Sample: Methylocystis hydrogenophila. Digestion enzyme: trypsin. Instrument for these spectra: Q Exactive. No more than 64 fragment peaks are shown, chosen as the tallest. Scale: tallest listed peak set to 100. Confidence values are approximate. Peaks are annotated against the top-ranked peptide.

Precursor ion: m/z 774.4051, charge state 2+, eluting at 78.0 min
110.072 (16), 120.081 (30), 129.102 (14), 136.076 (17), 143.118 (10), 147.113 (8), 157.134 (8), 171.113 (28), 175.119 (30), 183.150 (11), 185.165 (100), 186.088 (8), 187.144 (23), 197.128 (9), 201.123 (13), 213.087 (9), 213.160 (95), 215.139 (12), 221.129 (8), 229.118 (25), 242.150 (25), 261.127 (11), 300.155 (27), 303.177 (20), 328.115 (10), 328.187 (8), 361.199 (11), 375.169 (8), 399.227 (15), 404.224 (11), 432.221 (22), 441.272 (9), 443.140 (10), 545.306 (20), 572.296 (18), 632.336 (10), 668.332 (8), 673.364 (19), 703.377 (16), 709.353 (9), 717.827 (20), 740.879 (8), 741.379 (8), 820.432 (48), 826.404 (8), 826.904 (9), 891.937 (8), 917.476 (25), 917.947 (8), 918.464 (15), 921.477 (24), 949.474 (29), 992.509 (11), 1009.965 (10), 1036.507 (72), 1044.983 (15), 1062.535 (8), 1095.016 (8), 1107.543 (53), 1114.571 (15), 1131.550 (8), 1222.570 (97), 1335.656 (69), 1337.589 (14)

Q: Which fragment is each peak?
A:
mz,ion
175.119,y1
303.177,y2
432.221,y3
545.306,y4
673.364,y5
820.432,y6
949.474,y7
1036.507,y8
1107.543,y9
1222.570,y10
1335.656,y11
668.332,y11^2
213.160,b2
441.272,b4
709.353,y12-17^2
185.165,a2
201.123,ID-28 internal
229.118,ID internal
242.150,QI internal
300.155,IDA internal
328.187,VID internal
399.227,VIDA internal
120.081,Imm-F

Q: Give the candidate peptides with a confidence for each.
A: LVIDASEFQIEQR, probability 0.99

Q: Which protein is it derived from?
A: DUF3108 domain-containing protein (F7D13_14650, A0ABX6ELE9, Methylocystis rosea), residues 270 to 282 (not unique: other genes encoding it, 1).

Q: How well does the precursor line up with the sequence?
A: -2.2 ppm, based on a calculated m/z of 774.4068.